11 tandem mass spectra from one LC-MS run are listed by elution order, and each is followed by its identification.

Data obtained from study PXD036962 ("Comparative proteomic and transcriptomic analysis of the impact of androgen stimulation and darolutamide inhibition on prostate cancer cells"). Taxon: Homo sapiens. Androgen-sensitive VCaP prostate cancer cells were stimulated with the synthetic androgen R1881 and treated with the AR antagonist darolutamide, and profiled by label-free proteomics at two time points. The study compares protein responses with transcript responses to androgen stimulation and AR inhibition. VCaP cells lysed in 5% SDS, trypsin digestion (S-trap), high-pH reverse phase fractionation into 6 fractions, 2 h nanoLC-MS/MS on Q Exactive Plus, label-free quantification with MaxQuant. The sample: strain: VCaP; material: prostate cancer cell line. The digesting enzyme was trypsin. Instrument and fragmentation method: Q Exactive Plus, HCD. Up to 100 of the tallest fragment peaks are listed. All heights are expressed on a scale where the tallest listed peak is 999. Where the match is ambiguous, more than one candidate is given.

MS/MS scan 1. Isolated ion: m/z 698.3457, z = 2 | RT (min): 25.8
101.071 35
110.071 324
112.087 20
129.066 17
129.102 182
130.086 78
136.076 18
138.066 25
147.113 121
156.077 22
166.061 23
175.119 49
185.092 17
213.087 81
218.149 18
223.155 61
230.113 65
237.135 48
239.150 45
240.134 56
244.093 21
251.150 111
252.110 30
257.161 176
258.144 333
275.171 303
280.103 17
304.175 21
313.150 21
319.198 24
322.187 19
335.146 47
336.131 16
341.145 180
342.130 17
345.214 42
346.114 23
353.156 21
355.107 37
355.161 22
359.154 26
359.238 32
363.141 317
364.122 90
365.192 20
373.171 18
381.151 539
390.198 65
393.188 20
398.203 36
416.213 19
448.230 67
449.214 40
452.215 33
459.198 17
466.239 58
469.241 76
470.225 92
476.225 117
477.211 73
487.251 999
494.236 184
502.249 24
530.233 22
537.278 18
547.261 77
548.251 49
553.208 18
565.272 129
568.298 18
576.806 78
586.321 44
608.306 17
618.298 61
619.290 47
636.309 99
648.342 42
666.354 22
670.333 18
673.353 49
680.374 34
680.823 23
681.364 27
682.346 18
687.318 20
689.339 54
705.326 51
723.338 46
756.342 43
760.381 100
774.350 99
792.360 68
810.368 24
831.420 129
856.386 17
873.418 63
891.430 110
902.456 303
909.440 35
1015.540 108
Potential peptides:
#1 ENHLAASSVPDQK, secure
Formula: C58H94N18O22 | Error: -1.5 ppm | Share of listed intensity explained: 81% | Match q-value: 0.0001 | From protein: Cordon-bleu protein-like 1 (COBLL1, Q53SF7) | Protein positions: 578-590
What each peak is:
101.07 → immonium Q
110.07 → immonium H
129.10 → y1-H2O+
130.09 → y1-NH3+
147.11 → y1+
185.09 → int. PD-CO
213.09 → int. PD
223.16 → int. HL-CO
230.11 → int. AAS
244.09 → b2+
251.15 → int. HL
252.11 → int. NH
257.16 → y2-H2O+
258.14 → y2-NH3+
275.17 → y2+
322.19 → int. HLA
341.15 → int. PDQ
353.16 → a3+
363.14 → b3-H2O+
364.12 → b3-NH3+
365.19 → int. NHL
373.17 → y3-NH3+
381.15 → b3+
390.20 → y3+
416.21 → y8++
466.24 → a4+
469.24 → y4-H2O+
470.23 → y4-NH3+
476.23 → b4-H2O+
477.21 → b4-NH3+
487.25 → y4+
494.24 → b4+
537.28 → a5+
547.26 → b5-H2O+
548.25 → b5-NH3+
565.27 → b5+
576.81 → y11++
586.32 → y5+
618.30 → b6-H2O+
636.31 → b6+
673.35 → y6+
689.34 → prec-H2O++
705.33 → b7-H2O+
723.34 → b7+
760.38 → y7+
792.36 → b8-H2O+
810.37 → b8+
831.42 → y8+
891.43 → b9-H2O+
902.46 → y9+
909.44 → b9+
1015.54 → y10+

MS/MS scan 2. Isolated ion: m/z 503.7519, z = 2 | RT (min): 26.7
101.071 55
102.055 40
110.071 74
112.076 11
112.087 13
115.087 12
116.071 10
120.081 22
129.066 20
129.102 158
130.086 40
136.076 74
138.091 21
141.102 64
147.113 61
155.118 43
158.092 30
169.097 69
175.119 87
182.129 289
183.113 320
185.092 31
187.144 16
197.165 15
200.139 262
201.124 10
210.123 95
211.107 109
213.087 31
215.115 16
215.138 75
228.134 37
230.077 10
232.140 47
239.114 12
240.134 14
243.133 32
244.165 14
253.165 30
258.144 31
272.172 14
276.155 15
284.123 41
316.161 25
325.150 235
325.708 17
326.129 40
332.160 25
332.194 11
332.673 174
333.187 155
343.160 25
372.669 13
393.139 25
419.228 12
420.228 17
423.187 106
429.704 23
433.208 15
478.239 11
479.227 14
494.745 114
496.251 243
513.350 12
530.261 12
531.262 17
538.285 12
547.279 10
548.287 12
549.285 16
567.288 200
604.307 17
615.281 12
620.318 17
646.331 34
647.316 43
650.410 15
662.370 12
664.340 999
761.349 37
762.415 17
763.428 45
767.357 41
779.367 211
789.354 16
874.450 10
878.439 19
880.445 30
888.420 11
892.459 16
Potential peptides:
#1 QVDPAYTGR, secure
Formula: C43H67N13O15 | Error: +1.3 ppm | Share of listed intensity explained: 66% | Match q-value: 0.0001 | From protein: Epidermal growth factor receptor substrate 15-like 1 (EPS15L1, Q9UBC2) | Protein positions: 25-33
What each peak is:
101.07 → a1+
112.09 → immonium R-NH3
136.08 → immonium Y
141.10 → int. PA-CO
158.09 → y1-NH3+
169.10 → int. PA
175.12 → y1+
185.09 → int. DP-CO
200.14 → a2+
210.12 → b2-H2O+
211.11 → b2-NH3+
213.09 → int. DP
215.12 → y2-NH3+
228.13 → b2+
232.14 → y2+
284.12 → int. DPA
316.16 → y3-NH3+
325.15 → b3-H2O+
332.16 → int. PAY
332.67 → y6++
333.19 → y3+
343.16 → b3+
423.19 → b4-NH3+
433.21 → int. PAYT
478.24 → y4-H2O+
479.23 → y4-NH3+
494.75 → prec-H2O++
496.25 → y4+
567.29 → y5+
646.33 → y6-H2O+
647.32 → y6-NH3+
664.34 → y6+
761.35 → y7-H2O+
779.37 → y7+
878.44 → y8+

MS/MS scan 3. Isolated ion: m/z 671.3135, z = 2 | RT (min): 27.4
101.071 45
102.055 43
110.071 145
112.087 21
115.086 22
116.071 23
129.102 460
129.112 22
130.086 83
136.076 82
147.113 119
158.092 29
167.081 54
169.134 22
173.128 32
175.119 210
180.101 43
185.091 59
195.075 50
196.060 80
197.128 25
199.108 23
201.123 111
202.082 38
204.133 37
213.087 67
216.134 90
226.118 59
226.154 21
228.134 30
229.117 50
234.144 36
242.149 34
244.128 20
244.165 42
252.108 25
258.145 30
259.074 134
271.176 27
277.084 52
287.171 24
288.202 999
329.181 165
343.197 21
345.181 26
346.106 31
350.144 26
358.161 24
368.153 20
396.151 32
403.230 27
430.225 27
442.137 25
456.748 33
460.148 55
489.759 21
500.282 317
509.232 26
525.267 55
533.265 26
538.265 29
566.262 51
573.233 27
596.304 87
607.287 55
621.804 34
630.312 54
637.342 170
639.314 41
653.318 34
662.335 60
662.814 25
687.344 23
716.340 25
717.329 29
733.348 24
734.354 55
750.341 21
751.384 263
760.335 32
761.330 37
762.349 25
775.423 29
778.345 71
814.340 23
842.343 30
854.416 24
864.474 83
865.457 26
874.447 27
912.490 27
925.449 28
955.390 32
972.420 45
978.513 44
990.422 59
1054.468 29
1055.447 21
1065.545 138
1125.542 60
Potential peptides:
#1 EM(ox)SNINHPDIR, secure
Formula: C54H88N18O20S | Error: -1.4 ppm | Share of listed intensity explained: 53% | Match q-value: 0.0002 | From protein: Protein MON2 homolog (MON2, Q7Z3U7) | Protein positions: 871-881
What each peak is:
102.06 → a1+
110.07 → immonium H
112.09 → immonium R-NH3
129.11 → immonium R
158.09 → y1-NH3+
175.12 → y1+
201.12 → int. DI-CO
202.08 → int. SN
213.09 → b2-CH4SO+
228.13 → int. NI
229.12 → int. DI
252.11 → int. NH
259.07 → b2-H2O+
271.18 → y2-NH3+
277.08 → b2+
288.20 → y2+
346.11 → b3-H2O+
350.14 → int. HPD
403.23 → y3+
460.15 → b4-H2O+
489.76 → y8++
500.28 → y4+
573.23 → b5-H2O+
637.34 → y5+
639.31 → prec-CH4SO++
734.35 → y6-NH3+
751.38 → y6+
778.35 → b7-CH4SO+
842.34 → b7+
864.47 → y7+
978.51 → y8+
990.42 → b9-CH4SO+
1065.55 → y9+

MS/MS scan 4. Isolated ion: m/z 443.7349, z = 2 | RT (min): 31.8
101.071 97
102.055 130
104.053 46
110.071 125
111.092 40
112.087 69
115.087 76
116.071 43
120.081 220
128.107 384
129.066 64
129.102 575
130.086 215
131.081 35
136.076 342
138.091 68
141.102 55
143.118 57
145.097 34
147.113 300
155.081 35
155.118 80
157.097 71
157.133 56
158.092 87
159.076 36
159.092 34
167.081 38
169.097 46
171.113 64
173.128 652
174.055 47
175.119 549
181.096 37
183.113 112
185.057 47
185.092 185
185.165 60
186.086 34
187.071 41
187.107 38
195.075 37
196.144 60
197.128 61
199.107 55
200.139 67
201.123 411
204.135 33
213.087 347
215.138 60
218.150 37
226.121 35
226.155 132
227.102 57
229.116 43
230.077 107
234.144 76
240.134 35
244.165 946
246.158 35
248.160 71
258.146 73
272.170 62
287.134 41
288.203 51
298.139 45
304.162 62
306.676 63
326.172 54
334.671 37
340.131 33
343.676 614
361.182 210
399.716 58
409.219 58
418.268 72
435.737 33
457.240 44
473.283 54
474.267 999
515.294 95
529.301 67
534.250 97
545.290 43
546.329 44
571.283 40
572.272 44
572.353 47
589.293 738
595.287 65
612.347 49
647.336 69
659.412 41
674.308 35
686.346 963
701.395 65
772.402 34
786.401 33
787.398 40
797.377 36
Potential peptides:
#1 VTPDLGER, secure
Formula: C37H63N11O14 | Error: -0.4 ppm | Share of listed intensity explained: 51% | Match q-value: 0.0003 | From protein: BTB/POZ domain-containing protein KCTD15 (KCTD15, Q96SI1) | Protein positions: 173-180
What each peak is:
102.06 → immonium E
112.09 → immonium R-NH3
143.12 → int. LG-CO
158.09 → y1-NH3+
159.08 → int. GE-CO
171.11 → int. LG
173.13 → a2+
175.12 → y1+
181.10 → int. TP-H2O
183.11 → b2-H2O+
185.09 → int. PD-CO
187.07 → int. GE
199.11 → int. TP
201.12 → b2+
213.09 → int. PD
229.12 → int. DL
287.13 → y2-NH3+
304.16 → y2+
326.17 → int. PDL
334.67 → y6-H2O++
343.68 → y6++
361.18 → y3+
457.24 → y4-NH3+
474.27 → y4+
571.28 → y5-H2O+
572.27 → y5-NH3+
589.29 → y5+
686.35 → y6+
787.40 → y7+

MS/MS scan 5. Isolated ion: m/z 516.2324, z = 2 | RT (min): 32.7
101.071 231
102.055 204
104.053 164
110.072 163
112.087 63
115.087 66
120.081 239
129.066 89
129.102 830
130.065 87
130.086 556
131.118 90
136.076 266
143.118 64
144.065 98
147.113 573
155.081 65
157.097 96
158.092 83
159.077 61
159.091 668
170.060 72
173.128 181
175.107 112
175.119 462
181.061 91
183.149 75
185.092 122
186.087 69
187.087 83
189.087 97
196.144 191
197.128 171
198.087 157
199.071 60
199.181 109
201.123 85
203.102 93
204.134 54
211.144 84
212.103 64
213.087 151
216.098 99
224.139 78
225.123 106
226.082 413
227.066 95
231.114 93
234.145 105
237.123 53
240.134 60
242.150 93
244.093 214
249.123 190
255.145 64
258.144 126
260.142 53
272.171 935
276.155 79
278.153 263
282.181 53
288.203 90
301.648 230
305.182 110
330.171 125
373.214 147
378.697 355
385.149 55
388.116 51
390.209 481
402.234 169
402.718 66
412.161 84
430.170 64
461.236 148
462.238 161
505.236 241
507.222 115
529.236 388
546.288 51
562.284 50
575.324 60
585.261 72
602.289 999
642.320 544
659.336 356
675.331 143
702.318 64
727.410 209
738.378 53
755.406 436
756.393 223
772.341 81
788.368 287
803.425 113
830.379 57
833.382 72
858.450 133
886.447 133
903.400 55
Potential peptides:
#1 QDWPDTNR, secure
Formula: C43H62N14O16 | Error: +3.3 ppm | Share of listed intensity explained: 28% | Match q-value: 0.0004 | From protein: [F-actin]-monooxygenase MICAL1 (MICAL1, Q8TDZ2) | Protein positions: 311-318
What each peak is:
101.07 → a1+
112.09 → immonium R-NH3
158.09 → y1-NH3+
159.09 → immonium W
175.12 → y1+
216.10 → a2+
226.08 → b2-H2O+
227.07 → b2-NH3+
244.09 → b2+
301.65 → y5++
390.21 → y3+
412.16 → b3-H2O+
430.17 → b3+
505.24 → y4+
507.22 → prec-H2O++
585.26 → y5-NH3+
602.29 → y5+
788.37 → y6+
903.40 → y7+

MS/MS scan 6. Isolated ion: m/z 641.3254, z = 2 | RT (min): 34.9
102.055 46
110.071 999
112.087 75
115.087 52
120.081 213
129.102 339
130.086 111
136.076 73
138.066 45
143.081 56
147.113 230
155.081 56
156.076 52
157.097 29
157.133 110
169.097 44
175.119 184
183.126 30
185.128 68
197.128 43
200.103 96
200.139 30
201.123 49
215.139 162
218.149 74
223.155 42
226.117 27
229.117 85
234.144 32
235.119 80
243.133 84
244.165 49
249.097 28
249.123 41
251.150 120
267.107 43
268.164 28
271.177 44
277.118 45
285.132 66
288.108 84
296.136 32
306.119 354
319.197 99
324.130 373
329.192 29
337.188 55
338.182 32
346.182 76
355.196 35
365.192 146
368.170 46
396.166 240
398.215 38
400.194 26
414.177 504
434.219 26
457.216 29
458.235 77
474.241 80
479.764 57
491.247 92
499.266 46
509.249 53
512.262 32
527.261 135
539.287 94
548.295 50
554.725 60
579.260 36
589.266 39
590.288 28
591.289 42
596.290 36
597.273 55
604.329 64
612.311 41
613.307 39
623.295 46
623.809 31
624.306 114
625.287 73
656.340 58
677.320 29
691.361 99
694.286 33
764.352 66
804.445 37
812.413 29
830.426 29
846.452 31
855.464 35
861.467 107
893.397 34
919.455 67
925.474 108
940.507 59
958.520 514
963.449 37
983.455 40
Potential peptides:
#1 ALGDPATPTEGPR, probable
Formula: C54H88N16O20 | Error: +0.1 ppm | Share of listed intensity explained: 8% | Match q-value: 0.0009 | From protein: von Willebrand factor A domain-containing protein 5B2 (VWA5B2, Q8N398) | Protein positions: 1009-1021
What each peak is:
102.06 → immonium E
112.09 → immonium R-NH3
157.13 → a2+
175.12 → y1+
185.13 → b2+
329.19 → y3+
458.24 → y4+
656.34 → y6+
925.47 → y9+
Apparently also in the isolation window: ELFESSTNNNK/2 at m/z 641.80, with y1+ 147.11, b2+ 243.13, y5+ 590.29, y6+ 677.32, y7+ 764.35, y8+ 893.40

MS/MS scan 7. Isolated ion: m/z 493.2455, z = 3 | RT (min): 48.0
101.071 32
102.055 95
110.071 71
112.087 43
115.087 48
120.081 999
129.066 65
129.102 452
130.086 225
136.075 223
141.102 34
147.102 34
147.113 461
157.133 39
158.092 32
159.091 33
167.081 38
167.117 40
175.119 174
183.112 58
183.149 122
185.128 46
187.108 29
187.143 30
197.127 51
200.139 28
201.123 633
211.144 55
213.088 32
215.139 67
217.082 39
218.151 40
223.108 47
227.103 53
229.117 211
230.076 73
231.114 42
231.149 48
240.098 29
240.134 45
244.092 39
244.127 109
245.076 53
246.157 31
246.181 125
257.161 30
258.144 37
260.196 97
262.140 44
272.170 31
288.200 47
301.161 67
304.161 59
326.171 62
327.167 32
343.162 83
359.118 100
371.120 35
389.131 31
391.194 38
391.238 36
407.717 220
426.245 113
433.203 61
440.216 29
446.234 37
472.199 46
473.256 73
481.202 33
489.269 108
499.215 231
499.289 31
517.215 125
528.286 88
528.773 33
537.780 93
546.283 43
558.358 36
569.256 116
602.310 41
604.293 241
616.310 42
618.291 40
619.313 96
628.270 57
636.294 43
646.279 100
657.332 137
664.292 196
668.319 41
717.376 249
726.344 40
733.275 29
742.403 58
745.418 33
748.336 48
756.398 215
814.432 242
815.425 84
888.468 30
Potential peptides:
#1 KDDGTFPLDNEVK, secure
Formula: C64H100N16O24 | Error: +3.4 ppm | Share of listed intensity explained: 48% | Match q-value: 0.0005 | From protein: DEP domain-containing mTOR-interacting protein (DEPTOR, Q8TB45) | Protein positions: 119-131
What each peak is:
102.06 → immonium E
120.08 → immonium F
129.10 → y1-H2O+
130.09 → y1-NH3+
147.11 → y1+
227.10 → b2-NH3+
244.13 → b2+
246.18 → y2+
326.17 → int. PLD
343.16 → int. LDN
359.12 → int. DNE
389.13 → int. DDGT
407.72 → y7++
440.22 → int. PLDN
472.20 → int. LDNE
489.27 → y4+
499.22 → b5-H2O+
569.26 → int. PLDNE
604.29 → y5+
636.29 → a6+
646.28 → b6-H2O+
664.29 → b6+
668.32 → int. PLDNEV
717.38 → y6+
814.43 → y7+

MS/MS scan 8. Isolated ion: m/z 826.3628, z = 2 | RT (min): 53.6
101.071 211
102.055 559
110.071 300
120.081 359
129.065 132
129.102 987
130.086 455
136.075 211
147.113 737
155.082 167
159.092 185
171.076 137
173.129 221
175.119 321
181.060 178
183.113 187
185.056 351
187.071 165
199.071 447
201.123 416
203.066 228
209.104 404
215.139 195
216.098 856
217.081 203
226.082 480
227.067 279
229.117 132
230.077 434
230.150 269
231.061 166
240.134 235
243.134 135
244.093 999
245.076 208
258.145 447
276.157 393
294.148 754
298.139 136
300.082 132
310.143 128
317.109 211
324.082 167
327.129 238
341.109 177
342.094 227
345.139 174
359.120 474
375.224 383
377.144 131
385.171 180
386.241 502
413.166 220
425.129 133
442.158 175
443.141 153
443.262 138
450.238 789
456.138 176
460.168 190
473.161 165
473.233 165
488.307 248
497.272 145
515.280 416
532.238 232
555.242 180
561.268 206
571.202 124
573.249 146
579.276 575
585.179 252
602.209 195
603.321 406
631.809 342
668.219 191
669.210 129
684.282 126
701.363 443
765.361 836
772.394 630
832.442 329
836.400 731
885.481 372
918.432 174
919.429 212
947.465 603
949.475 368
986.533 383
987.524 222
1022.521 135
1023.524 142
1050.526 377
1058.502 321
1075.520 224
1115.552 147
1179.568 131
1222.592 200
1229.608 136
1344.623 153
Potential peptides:
#1 NEDNETLAWEGVM(ox)K, probable
Formula: C69H106N18O27S | Error: -5.1 ppm | Share of listed intensity explained: 52% | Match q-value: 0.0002 | From protein: Transient receptor potential cation channel subfamily M member 8 (TRPM8, Q7Z2W7) | Protein positions: 1047-1060
What each peak is:
102.06 → immonium E
129.10 → y1-H2O+
130.09 → y1-NH3+
147.11 → y1+
159.09 → immonium W
216.10 → a2+
226.08 → b2-H2O+
227.07 → b2-NH3+
230.15 → y2-CH4SO+
244.09 → b2+
294.15 → y2+
327.13 → int. NET-H2O
341.11 → b3-H2O+
342.09 → b3-NH3+
345.14 → int. NET
359.12 → b3+
386.24 → y4-CH4SO+
450.24 → y4+
456.14 → b4-NH3+
460.17 → int. DNET
473.16 → b4+
515.28 → y5-CH4SO+
561.27 → y5-H2O+
579.28 → y5+
585.18 → b5-NH3+
602.21 → b5+
701.36 → y6-CH4SO+
765.36 → y6+
772.39 → y7-CH4SO+
836.40 → y7+
885.48 → y8-CH4SO+
949.48 → y8+
986.53 → y9-CH4SO+
1050.53 → y9+
1179.57 → y10+
1229.61 → y11-CH4SO+

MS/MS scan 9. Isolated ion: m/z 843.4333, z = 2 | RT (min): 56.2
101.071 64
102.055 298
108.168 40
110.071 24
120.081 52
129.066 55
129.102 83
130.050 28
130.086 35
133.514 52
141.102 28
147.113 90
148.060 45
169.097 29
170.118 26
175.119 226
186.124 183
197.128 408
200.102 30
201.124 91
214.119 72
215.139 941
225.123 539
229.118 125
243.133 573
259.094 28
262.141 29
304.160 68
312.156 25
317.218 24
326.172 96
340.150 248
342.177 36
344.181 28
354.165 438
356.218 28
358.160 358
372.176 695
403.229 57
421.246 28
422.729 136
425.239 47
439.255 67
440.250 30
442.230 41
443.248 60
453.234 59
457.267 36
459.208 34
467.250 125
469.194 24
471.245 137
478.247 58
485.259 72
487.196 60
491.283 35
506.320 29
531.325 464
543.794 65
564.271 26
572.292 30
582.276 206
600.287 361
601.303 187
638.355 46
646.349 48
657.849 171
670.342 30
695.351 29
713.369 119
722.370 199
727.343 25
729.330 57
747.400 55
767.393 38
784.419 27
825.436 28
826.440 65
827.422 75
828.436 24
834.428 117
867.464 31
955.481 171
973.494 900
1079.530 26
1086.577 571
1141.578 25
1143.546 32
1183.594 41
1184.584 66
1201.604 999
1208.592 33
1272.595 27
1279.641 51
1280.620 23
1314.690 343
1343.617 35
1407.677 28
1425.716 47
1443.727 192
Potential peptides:
#1 EIEIDIEPTDKVER, secure
Formula: C72H120N18O28 | Error: +0.1 ppm | Share of listed intensity explained: 80% | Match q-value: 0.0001 | From protein: Ubiquitin-like protein NEDD8 (NEDD8, Q15843) | Protein positions: 12-25
What each peak is:
102.06 → a1+
175.12 → y1+
201.12 → int. ID-CO
215.14 → a2+
225.12 → b2-H2O+
229.12 → int. ID
243.13 → b2+
304.16 → y2+
340.15 → int. EID-H2O
344.18 → a3+
354.17 → b3-H2O+
356.22 → int. IEI
358.16 → int. EID
372.18 → b3+
403.23 → y3+
422.73 → y7++
442.23 → int. PTDK
457.27 → a4+
467.25 → b4-H2O+
471.25 → int. IEID
478.25 → y8-H2O++
485.26 → b4+
531.33 → y4+
543.79 → y9++
572.29 → a5+
582.28 → b5-H2O+
600.29 → b5+
601.30 → y10++
646.35 → y5+
657.85 → y11++
670.34 → int. PTDKVE
713.37 → b6+
722.37 → y12++
747.40 → y6+
826.44 → y7-H2O+
827.42 → y7-NH3+
834.43 → prec-H2O++
955.48 → y8-H2O+
973.49 → y8+
1086.58 → y9+
1183.59 → y10-H2O+
1184.58 → y10-NH3+
1201.60 → y10+
1314.69 → y11+
1425.72 → y12-H2O+
1443.73 → y12+

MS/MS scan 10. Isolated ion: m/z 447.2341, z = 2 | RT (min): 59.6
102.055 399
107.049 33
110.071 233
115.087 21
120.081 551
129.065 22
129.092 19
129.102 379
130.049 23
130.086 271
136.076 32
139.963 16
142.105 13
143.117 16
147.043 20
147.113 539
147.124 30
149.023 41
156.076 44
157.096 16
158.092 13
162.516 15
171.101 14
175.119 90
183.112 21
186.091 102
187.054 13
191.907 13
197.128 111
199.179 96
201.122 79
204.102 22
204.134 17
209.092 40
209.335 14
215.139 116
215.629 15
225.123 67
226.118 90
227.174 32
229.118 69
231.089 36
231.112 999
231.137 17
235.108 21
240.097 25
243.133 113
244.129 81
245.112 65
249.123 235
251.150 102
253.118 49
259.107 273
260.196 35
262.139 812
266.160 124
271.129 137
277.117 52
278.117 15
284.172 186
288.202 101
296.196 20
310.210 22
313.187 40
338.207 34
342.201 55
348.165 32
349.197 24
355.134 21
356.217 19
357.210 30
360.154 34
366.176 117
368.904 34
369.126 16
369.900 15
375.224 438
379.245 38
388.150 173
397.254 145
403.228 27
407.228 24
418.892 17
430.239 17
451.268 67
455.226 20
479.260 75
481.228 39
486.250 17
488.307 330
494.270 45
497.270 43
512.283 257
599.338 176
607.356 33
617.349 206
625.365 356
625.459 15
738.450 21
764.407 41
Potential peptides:
#1 EFELLDK, secure
Formula: C41H64N8O14 | Error: -0.6 ppm | Share of listed intensity explained: 55% | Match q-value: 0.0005 | From protein: DNA excision repair protein ERCC-5 (ERCC5, P28715) | Protein positions: 1044-1050
What each peak is:
102.06 → a1+
120.08 → immonium F
129.10 → y1-H2O+
130.09 → y1-NH3+
147.11 → y1+
199.18 → int. LL-CO
201.12 → int. LD-CO
215.14 → int. EL-CO
225.12 → int. EL-H2O
227.17 → int. LL
229.12 → int. LD
243.13 → int. EL
244.13 → y2-H2O+
245.11 → y2-NH3+
249.12 → a2+
259.11 → b2-H2O+
262.14 → y2+
277.12 → b2+
338.21 → int. ELL-H2O
342.20 → int. LLD
356.22 → int. ELL
357.21 → y3-H2O+
375.22 → y3+
388.15 → b3-H2O+
488.31 → y4+
599.34 → y5-H2O+
617.35 → y5+

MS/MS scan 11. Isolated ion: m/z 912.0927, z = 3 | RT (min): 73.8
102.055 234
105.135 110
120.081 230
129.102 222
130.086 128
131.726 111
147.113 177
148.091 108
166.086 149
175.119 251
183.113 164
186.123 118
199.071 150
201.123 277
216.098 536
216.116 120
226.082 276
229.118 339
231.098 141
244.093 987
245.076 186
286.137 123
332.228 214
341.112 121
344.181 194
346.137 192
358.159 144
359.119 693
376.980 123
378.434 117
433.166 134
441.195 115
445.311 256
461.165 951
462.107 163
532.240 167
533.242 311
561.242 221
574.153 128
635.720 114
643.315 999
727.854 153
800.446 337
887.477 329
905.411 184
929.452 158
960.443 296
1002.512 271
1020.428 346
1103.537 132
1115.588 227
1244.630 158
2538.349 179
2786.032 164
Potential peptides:
#1 NEDLTELLNGM(ox)DEELDSPEELGKK, probable
Formula: C113H184N28O48S | Error: +0.9 ppm | Share of listed intensity explained: 42% | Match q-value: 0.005 | From protein: Ankyrin-3 (ANK3, Q12955) | Protein positions: 1097-1120
What each peak is:
102.06 → immonium E
129.10 → y1-H2O+
130.09 → y1-NH3+
147.11 → y1+
216.10 → a2+
226.08 → b2-H2O+
244.09 → b2+
332.23 → y3+
344.18 → int. LTE
358.16 → int. EDL
359.12 → b3+
445.31 → y4+
800.45 → y7+
887.48 → y8+
960.44 → y17++
1002.51 → y9+
1115.59 → y10+
1244.63 → y11+